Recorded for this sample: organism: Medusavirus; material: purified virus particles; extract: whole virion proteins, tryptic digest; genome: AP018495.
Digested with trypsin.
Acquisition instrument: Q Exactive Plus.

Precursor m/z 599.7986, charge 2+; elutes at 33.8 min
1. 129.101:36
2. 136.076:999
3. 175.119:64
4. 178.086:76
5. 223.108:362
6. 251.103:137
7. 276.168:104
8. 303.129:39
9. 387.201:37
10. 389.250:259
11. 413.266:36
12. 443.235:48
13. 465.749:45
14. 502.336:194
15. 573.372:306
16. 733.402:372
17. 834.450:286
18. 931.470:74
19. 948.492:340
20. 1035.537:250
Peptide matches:
* YSNTC(cam)AILTR - 0.99
Modified residues: carbamidomethylation on C5
Mass error: +1.2 ppm
Bond coverage: 8 of 9
Precursor neutral mass: 1197.583 Da
Order not shown by the fragments: Y1-S2
Annotated peaks: 136.076 (Y immonium); 175.119 (y1); 223.108 (a2); 251.103 (b2); 276.168 (y2); 303.129 (internal SNT); 389.250 (y3); 465.749 (y8-H2O++); 502.336 (y4); 573.372 (y5); 733.402 (y6); 834.450 (y7); 931.470 (y8-NH3); 948.492 (y8)